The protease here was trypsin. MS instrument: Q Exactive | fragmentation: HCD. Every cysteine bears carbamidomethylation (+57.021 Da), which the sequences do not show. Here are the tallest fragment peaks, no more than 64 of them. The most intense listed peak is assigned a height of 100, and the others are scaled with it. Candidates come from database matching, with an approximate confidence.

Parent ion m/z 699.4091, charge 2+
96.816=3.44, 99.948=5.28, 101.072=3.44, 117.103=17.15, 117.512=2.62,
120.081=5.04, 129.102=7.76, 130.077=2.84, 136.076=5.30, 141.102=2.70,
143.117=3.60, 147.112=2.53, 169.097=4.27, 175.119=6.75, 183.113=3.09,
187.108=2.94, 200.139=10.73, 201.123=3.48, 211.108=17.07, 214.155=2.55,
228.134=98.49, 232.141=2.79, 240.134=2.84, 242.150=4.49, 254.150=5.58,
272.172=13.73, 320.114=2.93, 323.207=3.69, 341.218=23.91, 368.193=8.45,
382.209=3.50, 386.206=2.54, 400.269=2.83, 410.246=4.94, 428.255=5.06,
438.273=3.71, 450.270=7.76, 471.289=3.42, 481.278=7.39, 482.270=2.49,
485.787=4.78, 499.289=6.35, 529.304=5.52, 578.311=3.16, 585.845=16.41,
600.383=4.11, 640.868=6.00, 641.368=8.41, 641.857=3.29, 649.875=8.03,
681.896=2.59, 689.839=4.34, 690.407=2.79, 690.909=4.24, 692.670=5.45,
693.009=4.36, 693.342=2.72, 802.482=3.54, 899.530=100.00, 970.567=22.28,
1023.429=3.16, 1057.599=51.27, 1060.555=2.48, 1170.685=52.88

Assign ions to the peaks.
175.119 -> y1+ +R, 272.172 -> y2+ +P, 400.269 -> y3+ +K, 600.383 -> y5+ +SL, 802.482 -> y7+ +TT, 899.530 -> y8+ +P, 450.270 -> y8++, 970.567 -> y9+ +A, 485.787 -> y9++, 1057.599 -> y10+ +S, 529.304 -> y10++, 1170.685 -> y11+ +L, 585.845 -> y11++, 649.875 -> y12++ +Q, 228.134 -> b2+ +VQ, 341.218 -> b3+ +L, 428.255 -> b4+ +S, 499.289 -> b5+ +A, 640.868 -> y12-H2O++, 641.368 -> y12-NH3++, 211.108 -> b2-NH3+, 323.207 -> b3-H2O+, 481.278 -> b5-H2O+, 200.139 -> a2+, 471.289 -> a5+, 690.407 -> precursor-H2O++, 141.102 -> internal AP-CO, 169.097 -> internal AP, 183.113 -> internal LS-H2O, 201.123 -> internal LS, 214.155 -> internal QL-CO, 242.150 -> internal QL, 101.072 -> immonium Q, 690.909 -> precursor-H2O++ isotope

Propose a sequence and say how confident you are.
VQLSAPTTSLKPR
Estimated confidence: 99%

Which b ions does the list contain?
b2, b3, b4 and b5.

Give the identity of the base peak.
It is y8+ at m/z 899.530: the last 8 residues (PTTSLKPR), charge 1+.

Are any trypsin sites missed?
None present.